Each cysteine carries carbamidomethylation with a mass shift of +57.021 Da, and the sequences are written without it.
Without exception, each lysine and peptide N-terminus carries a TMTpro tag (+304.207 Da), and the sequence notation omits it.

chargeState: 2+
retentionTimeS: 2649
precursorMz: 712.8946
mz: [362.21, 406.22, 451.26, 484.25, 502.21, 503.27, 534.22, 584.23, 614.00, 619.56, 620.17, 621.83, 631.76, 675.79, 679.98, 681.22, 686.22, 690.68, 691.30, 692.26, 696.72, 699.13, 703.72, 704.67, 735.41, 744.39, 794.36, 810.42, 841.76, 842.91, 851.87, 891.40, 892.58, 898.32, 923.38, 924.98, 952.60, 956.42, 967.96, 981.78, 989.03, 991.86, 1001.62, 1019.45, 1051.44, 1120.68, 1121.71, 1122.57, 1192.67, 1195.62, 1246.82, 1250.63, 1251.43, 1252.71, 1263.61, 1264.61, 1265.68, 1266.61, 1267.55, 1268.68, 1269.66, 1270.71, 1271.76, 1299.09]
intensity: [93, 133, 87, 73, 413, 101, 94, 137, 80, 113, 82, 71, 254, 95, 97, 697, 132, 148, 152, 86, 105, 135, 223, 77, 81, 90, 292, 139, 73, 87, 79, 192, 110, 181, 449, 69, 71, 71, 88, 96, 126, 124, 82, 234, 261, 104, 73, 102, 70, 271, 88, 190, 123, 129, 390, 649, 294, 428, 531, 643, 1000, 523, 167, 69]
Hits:
#1 TQFLEQAQR (confidence 0.99)
PTMs: only the fixed ones
Backbone bonds with an ion: 8 of 8
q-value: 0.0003
Matched peaks: y4 502.21 | y6 744.39 | y7 891.40 | y8 1019.45 | b1 406.22 | b2 534.22 | b3 681.22 | b4 794.36 | b5 923.38 | b6 1051.44 | b7 1122.57 | b8 1250.63 | y4-H2O 484.25 | parent-H2O++ 703.72 | y4 13C 503.27 | y7 13C 892.58 | b8 13C 1251.43

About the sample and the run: Organism: Mus musculus. Sample conditions: material: liver; mixed channels: liver from 8 mouse strains (129S1/SvImJ, A/J, C57BL/6J, CAST/EiJ, NOD/ShiLtJ, NZO/HlLtJ, PWK/PhJ, WSB/EiJ). Digested with trypsin. Measured on Orbitrap Eclipse (CID). Fragment masses are of low resolution, good to about 0.5 m/z.